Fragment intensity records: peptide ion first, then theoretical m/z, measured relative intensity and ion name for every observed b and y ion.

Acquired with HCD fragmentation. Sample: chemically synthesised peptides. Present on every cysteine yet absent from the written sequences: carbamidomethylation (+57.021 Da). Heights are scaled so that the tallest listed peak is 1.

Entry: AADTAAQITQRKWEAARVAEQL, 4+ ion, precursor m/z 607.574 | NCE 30
* 132.10,0.33 [y1]
* 143.08,0.60 [b2]
* 258.11,0.21 [b3]
* 260.16,0.04 [y2]
* 359.16,0.22 [b4]
* 430.19,0.08 [b5]
* 623.66,0.04 [b17^3]
* 643.02,0.05 [y16^3]
* 666.70,0.21 [y17^3]
* 680.36,0.10 [b19^3]
* 690.38,0.28 [y18^3]
* 721.38,0.04 [b13^2]
* 723.38,0.15 [b20^3]
* 724.06,0.44 [y19^3]
* 728.90,0.05 [y12^2]
* 742.37,0.10 [b8]
* 762.40,1.00 [y20^3]
* 766.06,0.28 [b21^3]
* 786.08,0.24 [y21^3]
* 792.93,0.05 [y13^2]
* 843.46,0.32 [y14^2]
* 857.48,0.07 [y8]
* 900.00,0.19 [y15^2]
* 934.99,0.07 [b17^2]
* 964.03,0.21 [y16^2]
* 986.53,0.08 [y9]
* 999.55,0.17 [y17^2]
* 1020.04,0.03 [b19^2]
* 1035.07,0.08 [y18^2]
* 1084.56,0.03 [b20^2]
* 1172.61,0.03 [y10]

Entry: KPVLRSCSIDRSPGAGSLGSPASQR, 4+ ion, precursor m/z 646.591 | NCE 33
* 175.12,0.09 [y1]
* 279.65,0.14 [y5^2]
* 303.18,0.01 [y2]
* 323.17,0.02 [y6^2]
* 390.21,0.02 [y3]
* 461.25,0.05 [y4]
* 558.30,0.21 [y5]
* 590.31,0.05 [b17^3]
* 592.80,0.02 [y13^2]
* 636.32,0.02 [y14^2]
* 645.33,0.03 [y6]
* 702.35,0.15 [y7]
* 714.37,0.05 [y15^2]
* 716.02,0.02 [y21^3]
* 753.71,0.04 [y22^3]
* 777.41,0.04 [b14^2]
* 786.74,0.10 [y23^3]
* 815.44,0.03 [y8]
* 819.09,1.00 [y24^3]
* 841.44,0.04 [b16^2]
* 871.94,0.02 [y18^2]
* 884.96,0.10 [b17^2]
* 970.01,0.05 [b19^2]
* 995.47,0.03 [y20^2]
* 1013.53,0.03 [b20^2]
* 1087.55,0.02 [y12]

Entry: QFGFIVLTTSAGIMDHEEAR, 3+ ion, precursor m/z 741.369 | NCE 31
* 175.12,0.66 [y1]
* 246.16,0.30 [y2]
* 276.13,0.17 [b2]
* 333.16,0.22 [b3]
* 375.20,0.42 [y3]
* 480.22,0.17 [b4]
* 529.24,0.23 [y9^2]
* 608.27,0.22 [y11^2]
* 641.30,0.41 [y5]
* 658.80,0.35 [y12^2]
* 709.32,1.00 [y13^2]
* 756.33,0.37 [y6]
* 765.86,0.55 [y14^2]
* 815.40,0.68 [y15^2]
* 871.94,0.18 [y16^2]
* 887.37,0.77 [y7]
* 1000.45,0.23 [y8]
* 1057.47,0.65 [y9]
* 1128.51,0.54 [y10]
* 1165.63,0.20 [b11]
* 1215.54,0.28 [y11]
* 1316.59,0.37 [y12]
* 1417.64,0.24 [y13]

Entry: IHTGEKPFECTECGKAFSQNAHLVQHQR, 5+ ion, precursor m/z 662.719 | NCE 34
* 175.12,0.37 [y1]
* 251.15,1.00 [b2]
* 303.18,0.14 [y2]
* 334.19,0.07 [y5^2]
* 352.20,0.13 [b3]
* 440.24,0.24 [y3]
* 459.26,0.15 [y7^2]
* 494.78,0.05 [y8^2]
* 520.26,0.07 [b9^2]
* 538.26,0.07 [b5]
* 568.30,0.50 [y4]
* 615.83,0.04 [y10^2]
* 627.65,0.07 [y16^3]
* 659.34,0.32 [y11^2]
* 666.36,0.04 [b6]
* 667.36,0.71 [y5]
* 732.88,0.20 [y12^2]
* 757.69,0.07 [y19^3]
* 768.39,0.36 [y13^2]
* 780.45,0.58 [y6]
* 832.44,0.06 [y14^2]
* 860.95,0.11 [y15^2]
* 882.08,0.18 [y22^3]
* 917.51,0.27 [y7]
* 940.97,0.10 [y16^2]
* 988.54,0.27 [y8]
* 1200.55,0.06 [y20^2]

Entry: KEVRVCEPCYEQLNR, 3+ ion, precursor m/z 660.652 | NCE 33
* 175.12,0.43 [y1]
* 257.16,0.02 [b4^2]
* 258.14,0.04 [b2]
* 289.16,0.24 [y2]
* 306.70,0.03 [b5^2]
* 357.21,0.03 [b3]
* 386.71,0.13 [b6^2]
* 402.25,0.35 [y3]
* 411.71,0.03 [y6^2]
* 451.23,0.34 [b7^2]
* 499.76,0.32 [b8^2]
* 530.30,0.76 [y4]
* 540.25,0.50 [y8^2]
* 579.77,0.27 [b9^2]
* 612.38,0.05 [b5]
* 659.35,0.91 [y5]
* 725.83,0.07 [b11^2]
* 772.41,0.08 [b6]
* 789.86,0.05 [b12^2]
* 812.37,0.10 [y12^2]
* 822.41,1.00 [y6]
* 861.91,0.58 [y13^2]
* 901.46,0.59 [b7]
* 926.43,0.85 [y14^2]
* 982.44,0.40 [y7]
* 1079.49,0.55 [y8]
* 1158.54,0.04 [b9]
* 1208.54,0.03 [y9]
* 1321.60,0.02 [b10]

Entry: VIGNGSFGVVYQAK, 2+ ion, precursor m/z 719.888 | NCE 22
* 147.11,0.09 [y1]
* 213.16,0.79 [b2]
* 218.15,0.19 [y2]
* 270.18,0.16 [b3]
* 346.21,0.18 [y3]
* 384.22,0.19 [b4]
* 441.25,0.07 [b5]
* 456.25,0.01 [y8^2]
* 509.27,0.47 [y4]
* 528.28,0.08 [b6]
* 528.28,0.08 [y10^2]
* 585.30,0.05 [y11^2]
* 608.34,0.53 [y5]
* 613.81,0.63 [y12^2]
* 670.35,0.40 [y13^2]
* 675.35,0.11 [b7]
* 707.41,0.12 [y6]
* 732.37,0.03 [b8]
* 764.43,0.59 [y7]
* 831.44,0.10 [b9]
* 911.50,0.37 [y8]
* 930.50,0.10 [b10]
* 998.53,0.21 [y9]
* 1055.55,0.32 [y10]
* 1093.57,0.03 [b11]
* 1169.59,0.13 [y11]
* 1221.63,0.04 [b12]
* 1226.62,1.00 [y12]
* 1292.66,0.02 [b13]
* 1339.70,0.01 [y13]

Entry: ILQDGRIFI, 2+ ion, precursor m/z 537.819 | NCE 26
* 132.10,0.06 [y1]
* 227.18,0.35 [b2]
* 279.17,0.07 [y2]
* 342.20,0.01 [b6^2]
* 355.23,0.06 [b3]
* 398.74,0.03 [b7^2]
* 424.73,0.25 [y7^2]
* 470.26,0.02 [b4]
* 472.27,0.03 [b8^2]
* 481.28,0.14 [y8^2]
* 548.36,0.01 [y4]
* 605.38,0.13 [y5]
* 683.38,0.03 [b6]
* 720.40,0.39 [y6]
* 796.47,0.11 [b7]
* 848.46,1.00 [y7]
* 943.54,0.06 [b8]
* 961.55,0.20 [y8]

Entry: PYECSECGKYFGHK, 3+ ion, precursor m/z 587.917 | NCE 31
* 147.11,0.31 [y1]
* 261.12,0.53 [b2]
* 284.17,0.13 [y2]
* 326.17,0.01 [y5^2]
* 341.19,0.20 [y3]
* 390.17,0.26 [b3]
* 390.21,0.01 [y6^2]
* 418.72,0.03 [y7^2]
* 488.26,0.22 [y4]
* 498.74,0.17 [y8^2]
* 550.20,0.10 [b4]
* 563.26,0.05 [y9^2]
* 606.78,0.12 [y10^2]
* 637.23,0.06 [b5]
* 637.74,0.03 [b10^2]
* 651.32,0.36 [y5]
* 686.79,0.55 [y11^2]
* 739.79,0.03 [b12^2]
* 751.31,0.90 [y12^2]
* 766.27,0.07 [b6]
* 779.42,0.06 [y6]
* 808.32,0.11 [b13^2]
* 832.85,1.00 [y13^2]
* 836.44,0.24 [y7]
* 926.30,0.04 [b7]
* 983.32,0.02 [b8]
* 996.47,0.20 [y8]
* 1111.42,0.02 [b9]
* 1125.51,0.07 [y9]
* 1212.55,0.15 [y10]
* 1372.58,0.05 [y11]

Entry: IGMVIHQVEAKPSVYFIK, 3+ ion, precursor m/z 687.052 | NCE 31
* 147.11,0.25 [y1]
* 171.11,0.16 [b2]
* 260.20,0.14 [y2]
* 302.15,0.30 [b3]
* 401.22,0.19 [b4]
* 407.27,0.13 [y3]
* 427.24,0.27 [y7^2]
* 491.29,0.03 [y8^2]
* 514.31,0.03 [b5]
* 526.81,0.04 [y9^2]
* 570.33,0.11 [y4]
* 640.87,0.04 [y11^2]
* 651.36,0.10 [b6]
* 652.36,0.04 [b12^2]
* 669.40,0.06 [y5]
* 695.88,0.07 [b13^2]
* 704.90,0.12 [y12^2]
* 745.41,0.03 [b14^2]
* 756.43,0.13 [y6]
* 773.42,0.57 [y13^2]
* 779.42,0.13 [b7]
* 826.95,0.03 [b15^2]
* 829.97,0.38 [y14^2]
* 853.48,1.00 [y7]
* 878.49,0.15 [b8]
* 879.50,0.31 [y15^2]
* 900.48,0.09 [b16^2]
* 945.02,0.12 [y16^2]
* 973.53,0.47 [y17^2]
* 981.58,0.07 [y8]
* 1007.53,0.18 [b9]
* 1052.61,0.12 [y9]
* 1078.57,0.23 [b10]
* 1181.66,0.11 [y10]
* 1206.67,0.06 [b11]
* 1280.72,0.13 [y11]
* 1408.78,0.09 [y12]

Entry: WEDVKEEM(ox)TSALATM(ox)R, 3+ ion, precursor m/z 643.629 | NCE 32
* 175.12,0.18 [y1]
* 212.10,0.03 [y3^2]
* 304.17,0.05 [y5^2]
* 316.13,0.37 [b2]
* 322.15,0.04 [y2]
* 423.20,0.42 [y3]
* 431.16,0.14 [b3]
* 494.24,1.00 [y4]
* 607.32,0.76 [y5]
* 658.32,0.03 [b5]
* 661.78,0.03 [b11^2]
* 678.36,0.66 [y6]
* 700.33,0.21 [y12^2]
* 749.87,0.18 [y13^2]
* 765.39,0.42 [y7]
* 787.36,0.03 [b6]
* 807.38,0.28 [y14^2]
* 866.44,0.26 [y8]
* 871.90,0.20 [y15^2]
* 916.40,0.05 [b7]
* 1013.48,0.06 [y9]
* 1142.52,0.08 [y10]
* 1164.49,0.03 [b9]
* 1271.56,0.10 [y11]

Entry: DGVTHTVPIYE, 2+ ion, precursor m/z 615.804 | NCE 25
* 148.06,0.33 [y1]
* 272.12,0.01 [b3]
* 311.12,1.00 [y2]
* 355.68,0.01 [b7^2]
* 373.17,0.01 [b4]
* 404.20,0.20 [b8^2]
* 424.21,0.01 [y3]
* 460.75,0.03 [b9^2]
* 510.23,0.03 [b5]
* 521.26,0.26 [y4]
* 542.28,0.07 [b10^2]
* 611.28,0.07 [b6]
* 620.33,0.01 [y5]
* 710.35,0.37 [b7]
* 807.40,0.03 [b8]
* 858.44,0.01 [y7]
* 920.48,0.59 [b9]
* 959.48,0.01 [y8]
* 1083.55,0.11 [b10]

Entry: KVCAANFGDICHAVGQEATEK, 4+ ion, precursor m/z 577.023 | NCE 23
* 147.11,0.01 [y1]
* 228.17,0.01 [b2]
* 265.64,0.01 [b5^2]
* 322.66,0.01 [b6^2]
* 388.20,0.01 [b3]
* 396.20,0.01 [b7^2]
* 424.71,0.01 [b8^2]
* 448.24,0.01 [y4]
* 459.24,0.02 [b4]
* 482.22,0.01 [b13^3]
* 482.22,0.01 [b9^2]
* 530.28,0.03 [b5]
* 535.27,0.01 [y10^2]
* 554.59,0.04 [y15^3]
* 577.28,1.00 [y5]
* 592.61,0.01 [y16^3]
* 615.28,0.04 [y11^2]
* 644.32,0.08 [b6]
* 671.82,0.05 [y12^2]
* 677.31,0.01 [b19^3]
* 687.31,0.02 [b12^2]
* 693.31,0.02 [y19^3]
* 729.34,0.07 [y13^2]
* 757.85,0.19 [y14^2]
* 762.36,0.02 [y7]
* 791.39,0.01 [b7]
* 831.38,0.05 [y15^2]
* 861.43,0.01 [y8]
* 888.40,0.01 [y16^2]
* 932.47,0.01 [y9]

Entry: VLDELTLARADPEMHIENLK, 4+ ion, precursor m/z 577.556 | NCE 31
* 147.11,0.14 [y1]
* 213.16,0.27 [b2]
* 260.20,0.03 [y2]
* 328.19,0.06 [b3]
* 374.24,0.05 [y3]
* 377.22,0.11 [y6^2]
* 442.74,0.15 [y7^2]
* 457.23,0.03 [b4]
* 503.28,0.10 [y4]
* 507.26,0.04 [y8^2]
* 555.78,1.00 [y9^2]
* 579.97,0.09 [y15^3]
* 616.37,0.16 [y5]
* 617.66,0.13 [y16^3]
* 660.68,0.14 [y17^3]
* 699.02,0.90 [y18^3]
* 726.87,0.04 [y12^2]
* 736.72,0.25 [y19^3]
* 753.43,0.14 [y6]
* 762.39,0.13 [y13^2]
* 818.93,0.17 [y14^2]
* 869.45,0.38 [y15^2]
* 884.47,0.08 [y7]
* 925.99,0.21 [y16^2]
* 967.49,0.03 [b17^2]
* 990.51,0.06 [y17^2]
* 1048.03,0.03 [y18^2]
* 1110.56,0.08 [y9]

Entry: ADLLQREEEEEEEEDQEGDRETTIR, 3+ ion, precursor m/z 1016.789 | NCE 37
* 175.12,0.71 [y1]
* 187.07,0.06 [b2]
* 288.20,0.07 [y2]
* 300.16,0.36 [b3]
* 388.22,0.68 [y6^2]
* 389.25,0.07 [y3]
* 413.24,0.06 [b4]
* 445.74,0.04 [y7^2]
* 474.25,0.34 [y8^2]
* 478.25,0.01 [b8^2]
* 490.30,0.21 [y4]
* 538.77,0.05 [y9^2]
* 541.30,0.02 [b5]
* 542.77,0.02 [b9^2]
* 602.80,1.00 [y10^2]
* 607.29,0.03 [b10^2]
* 619.34,0.13 [y5]
* 660.31,0.21 [y11^2]
* 671.81,0.02 [b11^2]
* 697.40,0.07 [b6]
* 724.83,0.16 [y12^2]
* 736.33,0.01 [b12^2]
* 775.44,0.07 [y6]
* 789.36,0.14 [y13^2]
* 826.44,0.06 [b7]
* 853.88,0.10 [y14^2]
* 918.40,0.09 [y15^2]
* 947.49,0.02 [y8]
* 982.92,0.08 [y16^2]
* 1047.44,0.08 [y17^2]
* 1084.53,0.13 [b9]
* 1111.96,0.08 [y18^2]
* 1137.46,0.01 [b19^2]
* 1176.48,0.08 [y19^2]
* 1204.59,0.02 [y10]
* 1213.57,0.11 [b10]
* 1215.51,0.04 [b20^2]
* 1280.03,0.06 [b21^2]
* 1342.61,0.10 [b11]
* 1381.08,0.02 [b23^2]
* 1431.65,0.03 [y23^2]
* 1437.62,0.02 [b24^2]
* 1471.65,0.07 [b12]
* 1600.70,0.04 [b13]
* 1729.74,0.04 [b14]
* 1844.77,0.15 [b15]
* 1972.83,0.01 [b16]